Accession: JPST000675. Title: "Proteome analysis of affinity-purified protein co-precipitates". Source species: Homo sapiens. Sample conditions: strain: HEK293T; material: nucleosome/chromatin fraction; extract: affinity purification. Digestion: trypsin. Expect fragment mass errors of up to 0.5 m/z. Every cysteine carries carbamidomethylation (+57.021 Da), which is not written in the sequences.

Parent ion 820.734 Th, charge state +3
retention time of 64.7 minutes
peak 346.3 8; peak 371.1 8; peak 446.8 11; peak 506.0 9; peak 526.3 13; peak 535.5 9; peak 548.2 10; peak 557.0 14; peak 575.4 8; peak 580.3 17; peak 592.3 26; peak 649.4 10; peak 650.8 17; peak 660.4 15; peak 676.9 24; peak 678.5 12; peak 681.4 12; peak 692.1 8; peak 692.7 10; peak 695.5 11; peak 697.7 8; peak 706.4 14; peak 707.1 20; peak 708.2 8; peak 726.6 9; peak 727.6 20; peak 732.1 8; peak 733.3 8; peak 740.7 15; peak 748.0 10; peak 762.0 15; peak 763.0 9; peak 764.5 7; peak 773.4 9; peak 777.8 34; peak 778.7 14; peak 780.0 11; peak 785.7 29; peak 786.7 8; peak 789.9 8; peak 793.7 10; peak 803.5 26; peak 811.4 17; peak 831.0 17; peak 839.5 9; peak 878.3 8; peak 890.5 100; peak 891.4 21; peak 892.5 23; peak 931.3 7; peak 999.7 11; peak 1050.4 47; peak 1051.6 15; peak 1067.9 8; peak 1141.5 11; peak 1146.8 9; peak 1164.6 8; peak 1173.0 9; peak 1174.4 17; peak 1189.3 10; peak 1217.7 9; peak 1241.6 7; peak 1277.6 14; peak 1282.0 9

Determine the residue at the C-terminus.
K, that is, lysine.

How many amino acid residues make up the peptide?
Number of residues: 21.

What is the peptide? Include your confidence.
LHKFELACLANLCPETAEESK
Certainty: 99%

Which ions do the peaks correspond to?
* 526.3 = b4
* 557.0 = b9²⁺ or b14³⁺
* 592.3 = b10²⁺
* 649.4 = b11²⁺
* 811.4 = y14²⁺ or a7
* 839.5 = b7
* 890.5 = y8
* 891.4 = y8 M+1
* 999.7 = b8
* 1050.4 = y9
* 1051.6 = y9 M+1
* 1174.4 = y20²⁺
* 1277.6 = y11

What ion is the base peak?
The ion y8 gives the peak at m/z 890.5; it corresponds to the last 8 residues (PETAEESK), charge 1+.